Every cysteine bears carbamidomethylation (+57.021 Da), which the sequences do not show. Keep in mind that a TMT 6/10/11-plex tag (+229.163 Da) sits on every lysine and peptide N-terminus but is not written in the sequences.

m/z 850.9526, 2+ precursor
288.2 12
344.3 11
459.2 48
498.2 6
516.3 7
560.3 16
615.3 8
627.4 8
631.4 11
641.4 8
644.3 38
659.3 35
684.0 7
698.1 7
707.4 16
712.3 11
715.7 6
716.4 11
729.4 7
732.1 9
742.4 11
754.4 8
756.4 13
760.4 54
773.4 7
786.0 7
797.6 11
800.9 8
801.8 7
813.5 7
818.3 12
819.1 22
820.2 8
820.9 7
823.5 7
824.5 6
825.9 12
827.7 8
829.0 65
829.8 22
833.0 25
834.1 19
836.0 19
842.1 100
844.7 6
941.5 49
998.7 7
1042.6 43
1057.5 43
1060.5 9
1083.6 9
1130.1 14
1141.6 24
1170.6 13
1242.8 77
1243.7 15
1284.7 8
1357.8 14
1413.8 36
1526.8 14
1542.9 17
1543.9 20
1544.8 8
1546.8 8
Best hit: NDTVTPAELNELR, 99%
Modifications: only the fixed ones
Explained intensity: 60%
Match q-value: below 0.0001
Observed mass: 1699.891 Da
Order not shown by the fragments: P6-A7
Explained peaks:
  288.2 y2
  344.3 b1
  459.2 b2
  560.3 b3
  627.4 y5-NH3
  631.4 a4
  641.4 b4-H2O
  644.3 y5
  659.3 b4
  742.4 b5-H2O
  756.4 y6-NH3
  760.4 b5
  773.4 y6
  842.1 precursor-H2O++
  941.5 y8
  1042.6 y9
  1057.5 b8
  1141.6 y10
  1170.6 b9
  1242.8 y11
  1243.7 y11 13C
  1284.7 b10
  1357.8 y12
  1413.8 b11
  1526.8 b12

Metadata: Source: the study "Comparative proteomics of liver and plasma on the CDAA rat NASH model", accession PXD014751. The biological source of the sample is Rattus norvegicus. Experimental condition: strain: Han Wistar (RjHan:WI); time: 12 weeks on diet; diet: CDAA and CSAA animals mixed in one TMT plex. The protein sample was treated with trypsin for digestion. Instrument: Orbitrap Fusion Lumos, CID. Low-resolution MS/MS; allow 0.5 m/z on fragment masses.